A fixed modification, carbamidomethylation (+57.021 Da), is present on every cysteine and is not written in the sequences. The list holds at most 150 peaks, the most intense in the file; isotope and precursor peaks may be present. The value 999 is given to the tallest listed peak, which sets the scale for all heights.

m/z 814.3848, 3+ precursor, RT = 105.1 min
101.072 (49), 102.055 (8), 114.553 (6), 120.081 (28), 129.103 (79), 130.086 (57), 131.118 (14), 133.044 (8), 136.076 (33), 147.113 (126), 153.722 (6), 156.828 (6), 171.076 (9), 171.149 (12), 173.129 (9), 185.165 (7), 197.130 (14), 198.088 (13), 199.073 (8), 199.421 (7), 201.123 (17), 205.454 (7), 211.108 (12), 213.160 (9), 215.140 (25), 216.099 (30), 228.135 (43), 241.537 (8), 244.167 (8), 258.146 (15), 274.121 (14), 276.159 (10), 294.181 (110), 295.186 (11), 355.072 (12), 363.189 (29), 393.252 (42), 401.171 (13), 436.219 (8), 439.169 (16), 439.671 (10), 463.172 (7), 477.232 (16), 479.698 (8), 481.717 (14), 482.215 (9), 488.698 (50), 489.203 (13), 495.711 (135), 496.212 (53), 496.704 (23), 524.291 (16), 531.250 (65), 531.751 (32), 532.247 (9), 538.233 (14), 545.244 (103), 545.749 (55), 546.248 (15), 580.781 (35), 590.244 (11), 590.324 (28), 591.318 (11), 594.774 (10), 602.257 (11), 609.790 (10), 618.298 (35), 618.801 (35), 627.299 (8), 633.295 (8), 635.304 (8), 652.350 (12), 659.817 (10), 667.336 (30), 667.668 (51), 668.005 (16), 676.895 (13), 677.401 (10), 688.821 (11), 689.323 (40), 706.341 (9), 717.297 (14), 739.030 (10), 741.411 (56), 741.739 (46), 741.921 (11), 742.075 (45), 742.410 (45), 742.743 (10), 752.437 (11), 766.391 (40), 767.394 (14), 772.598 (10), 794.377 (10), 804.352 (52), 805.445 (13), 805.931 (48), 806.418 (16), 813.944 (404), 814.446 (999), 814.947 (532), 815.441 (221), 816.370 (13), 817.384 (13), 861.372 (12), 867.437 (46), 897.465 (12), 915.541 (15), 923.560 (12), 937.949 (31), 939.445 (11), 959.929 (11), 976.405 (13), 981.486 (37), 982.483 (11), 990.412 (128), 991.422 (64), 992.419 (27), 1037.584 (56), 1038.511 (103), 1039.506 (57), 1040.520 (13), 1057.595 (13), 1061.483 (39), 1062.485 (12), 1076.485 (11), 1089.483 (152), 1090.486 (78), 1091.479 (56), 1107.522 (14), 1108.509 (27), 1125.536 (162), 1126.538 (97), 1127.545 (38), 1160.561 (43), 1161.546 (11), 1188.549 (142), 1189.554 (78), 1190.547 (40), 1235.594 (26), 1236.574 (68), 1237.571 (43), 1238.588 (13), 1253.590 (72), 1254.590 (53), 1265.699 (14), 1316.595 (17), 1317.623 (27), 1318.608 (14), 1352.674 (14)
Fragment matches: y1 (147.113); y2 (294.181); y3 (393.252); y3^2 (197.130); y4 (524.291); y5 (652.350); y6 (766.391); y7 (867.437); y8 (981.486); y9 (1038.511); y10 (1125.536); y11 (1253.590); y11^2 (627.299); y12 (1352.674); b2 (274.121); b5 (689.323); b6 (804.352); b7 (861.372); b8 (990.412); b8^2 (495.711); b9 (1089.483); b9^2 (545.244); b10 (1188.549); b10^2 (594.774); b11 (1316.595); y1-H2O (129.103); y1-NH3 (130.086); y10-H2O (1107.522); y10-NH3 (1108.509); y11-H2O (1235.594); y11-NH3 (1236.574); y11-H2O^2 (618.298); a9 (1061.483); a10 (1160.561); internal QS-H2O (198.088); internal QS (216.099); internal VQ (228.135); imm. Q (101.072); imm. E (102.055); imm. F (120.081); imm. C(cam) (133.044); y2+i (295.186); b8^2+i (496.212); b9^2+i (545.749); b9^2+2i (546.248); y11-H2O^2+i (618.801); y6+i (767.394); y8+i (982.483); b8+i (991.422); b8+2i (992.419); y9+i (1039.506); a9+i (1062.485); b9+i (1090.486); y10+i (1126.538); y10+2i (1127.545); b10+i (1189.554); b10+2i (1190.547); y11-NH3+i (1237.571); y11+i (1254.590)
Shortlist: {"ICCRVN(deam)GEVVQSGNTNQMVFK": "99%"}
Mods: deamidation on N6
Error: +1.2 ppm
Bond coverage: 17 of 20
Protein: Oxaloacetate tautomerase FAHD2A, mitochondrial (FAHD2A, Q96GK7)
Residues: 235-255
Protein's organism: Homo sapiens
Precursor neutral mass: 2440.133 Da
Residues whose order the peaks leave open: I1-C2, C3-V5

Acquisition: Sampled organism(s): Homo sapiens. Recorded for this sample: method: Q Exactive, LC-MS/MS. Proteins were subjected to digestion with trypsin. The technique used to fragment the peptides was HCD.